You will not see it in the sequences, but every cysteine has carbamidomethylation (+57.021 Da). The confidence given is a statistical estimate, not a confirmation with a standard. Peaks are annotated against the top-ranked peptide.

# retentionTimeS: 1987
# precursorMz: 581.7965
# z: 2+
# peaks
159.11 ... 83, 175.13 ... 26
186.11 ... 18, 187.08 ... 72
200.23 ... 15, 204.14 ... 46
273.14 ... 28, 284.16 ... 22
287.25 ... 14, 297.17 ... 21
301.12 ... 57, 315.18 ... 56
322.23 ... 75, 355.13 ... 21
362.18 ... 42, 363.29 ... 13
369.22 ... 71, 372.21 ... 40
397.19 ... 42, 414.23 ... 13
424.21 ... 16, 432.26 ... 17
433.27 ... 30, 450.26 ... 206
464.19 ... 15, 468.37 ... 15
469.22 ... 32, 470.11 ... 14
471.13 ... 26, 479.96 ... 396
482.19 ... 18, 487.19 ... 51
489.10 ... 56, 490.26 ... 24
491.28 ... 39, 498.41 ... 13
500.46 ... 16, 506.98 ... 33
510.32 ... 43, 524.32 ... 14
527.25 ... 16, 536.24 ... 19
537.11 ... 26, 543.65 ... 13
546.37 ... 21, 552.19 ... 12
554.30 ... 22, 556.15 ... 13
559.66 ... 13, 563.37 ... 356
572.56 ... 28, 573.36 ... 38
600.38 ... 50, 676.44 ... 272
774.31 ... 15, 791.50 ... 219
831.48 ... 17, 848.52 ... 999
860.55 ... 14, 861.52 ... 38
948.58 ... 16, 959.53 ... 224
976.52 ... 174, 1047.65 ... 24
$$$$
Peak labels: 175.13 [y1 +R] | 322.23 [y2 +F] | 450.26 [y3 +Q] | 563.37 [y4 +I] | 676.44 [y5 +I] | 791.50 [y6 +D] | 848.52 [y7 +G] | 976.52 [y8 +Q] | 1047.65 [y9 +A] | 187.08 [b2 +N(+0.98)A] | 315.18 [b3 +Q] | 372.21 [b4 +G] | 487.19 [b5 +D] | 600.38 [b6 +I] | 433.27 [y3-NH3] | 546.37 [y4-NH3] | 959.53 [y8-NH3] | 479.96 [y8-H2O²⁺] | 297.17 [b3-H2O] | 355.13 [b4-NH3] | 469.22 [b5-H2O] | 159.11 [a2]
First choice: N(+0.98)AQGDIIQFR (prob. 0.99)
Mods: deamidation on N1; Chemical formula: C50H79N15O17; Monoisotopic mass: 1161.5778 Da; Precursor mass error: +0.5 ppm; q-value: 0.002; Neutral mass: 1161.578 Da

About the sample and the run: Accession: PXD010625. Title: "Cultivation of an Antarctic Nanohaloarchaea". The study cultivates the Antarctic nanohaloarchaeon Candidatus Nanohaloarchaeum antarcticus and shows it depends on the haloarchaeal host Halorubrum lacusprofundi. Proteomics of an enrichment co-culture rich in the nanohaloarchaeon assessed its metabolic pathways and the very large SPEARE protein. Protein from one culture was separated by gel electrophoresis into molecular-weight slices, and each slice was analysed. Conditions of this sample: run type: fraction series; organism: Candidatus Nanohaloarchaeum antarcticus with Halorubrum lacusprofundi (enrichment co-culture); material: cells (whole cell protein extract); extract: SDS-PAGE gel slice, in-gel trypsin digest; fraction: gel slice 95-175 kDa. Proteolysis was carried out with trypsin. Instrument = Orbitrap Fusion Lumos. The fragment scans are low resolution (about ±0.5 m/z).